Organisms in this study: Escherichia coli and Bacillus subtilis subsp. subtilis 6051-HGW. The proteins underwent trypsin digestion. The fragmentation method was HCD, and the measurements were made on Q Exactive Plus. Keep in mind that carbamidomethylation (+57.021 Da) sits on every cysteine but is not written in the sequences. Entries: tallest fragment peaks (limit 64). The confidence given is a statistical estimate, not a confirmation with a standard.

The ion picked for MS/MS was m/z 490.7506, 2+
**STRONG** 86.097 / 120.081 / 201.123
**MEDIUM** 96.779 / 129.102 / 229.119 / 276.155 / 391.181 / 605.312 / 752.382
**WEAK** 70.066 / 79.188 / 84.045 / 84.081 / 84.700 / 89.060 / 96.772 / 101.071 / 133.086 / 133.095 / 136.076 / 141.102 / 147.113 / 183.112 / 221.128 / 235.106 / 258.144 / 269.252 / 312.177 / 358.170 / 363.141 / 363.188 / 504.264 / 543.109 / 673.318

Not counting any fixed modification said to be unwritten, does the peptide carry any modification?
The answer is no.

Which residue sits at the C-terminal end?
Lysine, written K.

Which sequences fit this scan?
DLFTLDEK
Chance of being right: 0.98

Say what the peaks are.
84.05  immonium E-H2O
84.08  immonium K-NH3
86.10  immonium L/I
120.08  immonium F
129.10  y1-H2O
147.11  y1
201.12  a2
229.12  b2
258.14  y2-H2O
276.16  y2
391.18  y3
504.26  y4
605.31  y5
752.38  y6

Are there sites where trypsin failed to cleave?
Count: 0.

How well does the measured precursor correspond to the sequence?
The computed m/z is 490.7504; the error is therefore +0.4 ppm.